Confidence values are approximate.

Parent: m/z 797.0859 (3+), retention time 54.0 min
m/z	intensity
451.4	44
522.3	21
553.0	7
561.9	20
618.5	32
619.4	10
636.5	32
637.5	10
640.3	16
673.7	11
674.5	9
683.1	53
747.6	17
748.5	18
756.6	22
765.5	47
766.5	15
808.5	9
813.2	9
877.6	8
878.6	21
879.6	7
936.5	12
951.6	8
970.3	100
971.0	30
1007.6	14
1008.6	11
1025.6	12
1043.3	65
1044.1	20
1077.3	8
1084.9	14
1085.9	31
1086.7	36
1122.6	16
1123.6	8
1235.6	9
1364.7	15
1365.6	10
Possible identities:
  [+304.2054]-SM[+15.9949]TPAQADLEFLENAK[+304.2054] (confidence 99%)
Modified residues: an iTRAQ 8-plex tag on the N-terminus, oxidation on M2 and an iTRAQ 8-plex tag on K16; Chemical formula: C90[13C]14H169N25[15N]2O34S; Monoisotopic mass: 2388.2456 Da; Explained intensity: 71%; Backbone bonds with an ion: 12 of 15; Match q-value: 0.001; Protein match: Protein 4.1 (Epb41, A6ISR5)
Ions assigned:
  451.4 y1+
  522.3 y2+
  636.5 y3+
  765.5 y4+
  878.6 y5+
  1025.6 y6+
  640.3 b3+
  808.5 b5+
  936.5 b6+
  1007.6 b7+
  1122.6 b8+
  561.9 b8++
  1235.6 b9+
  1364.7 b10+
  683.1 b10++
  756.6 b11++
  813.2 b12++
  877.6 b13++
  970.3 b15++
  748.5 y4-NH3+
  553.0 b8-H2O++
  618.5 b9++ or y3-H2O+
  747.6 b11-H2O++ or y4-H2O+
  637.5 y3+ isotope
  766.5 y4+ isotope
  879.6 y5+ isotope
  1123.6 b8+ isotope
  1365.6 b10+ isotope

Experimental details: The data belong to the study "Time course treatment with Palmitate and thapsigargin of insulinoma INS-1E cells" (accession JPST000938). Taxonomy: Rattus rattus. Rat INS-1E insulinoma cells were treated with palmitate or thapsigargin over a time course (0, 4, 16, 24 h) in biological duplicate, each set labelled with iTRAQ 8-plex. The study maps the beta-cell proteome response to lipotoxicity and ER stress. Protein cleavage by trypsin. Instrument = LTQ Orbitrap Velos; fragmentation = CID. Expect fragment mass errors of up to 0.5 m/z.